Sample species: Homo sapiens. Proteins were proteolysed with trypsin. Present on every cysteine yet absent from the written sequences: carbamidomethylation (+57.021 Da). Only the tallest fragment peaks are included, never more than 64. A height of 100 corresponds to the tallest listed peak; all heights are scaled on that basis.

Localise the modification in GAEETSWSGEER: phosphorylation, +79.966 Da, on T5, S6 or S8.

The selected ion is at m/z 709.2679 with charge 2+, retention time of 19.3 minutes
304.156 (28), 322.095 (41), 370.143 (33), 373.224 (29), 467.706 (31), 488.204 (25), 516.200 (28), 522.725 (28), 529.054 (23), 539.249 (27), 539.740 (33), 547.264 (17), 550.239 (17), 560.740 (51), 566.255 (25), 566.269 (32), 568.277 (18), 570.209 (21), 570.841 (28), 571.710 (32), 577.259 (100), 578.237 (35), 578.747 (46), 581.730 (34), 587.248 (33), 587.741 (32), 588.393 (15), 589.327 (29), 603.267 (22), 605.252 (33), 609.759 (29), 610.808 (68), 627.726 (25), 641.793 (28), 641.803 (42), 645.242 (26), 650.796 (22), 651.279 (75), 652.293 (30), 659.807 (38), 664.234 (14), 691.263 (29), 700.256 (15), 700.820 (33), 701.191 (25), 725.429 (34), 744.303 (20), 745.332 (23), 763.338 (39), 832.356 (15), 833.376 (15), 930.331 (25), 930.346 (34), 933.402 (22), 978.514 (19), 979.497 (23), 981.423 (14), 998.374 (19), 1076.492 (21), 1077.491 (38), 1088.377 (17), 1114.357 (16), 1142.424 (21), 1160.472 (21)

Position of the modification: S6. Written out: GAEETS(ph)WSGEER. ion(s): b5 at 488.204 and y7 at 930.331 | fits: S6 | does not fit: T5. Looking at y5 at 577.259 and y6 at 763.338, the match is with S6, not with S8.

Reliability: 0.98
Fragment annotation:
y2	304.156
b5	488.204
y8 2+	516.200
y9-H2O 2+	571.710
y5	577.259
y10 2+	645.242
prec-H2O 2+	700.256
y6-H2O	745.332
y6	763.338
y7-H3PO4	832.356
y7	930.331
y8-H3PO4	933.402
b10	1114.357
y9-H2O	1142.424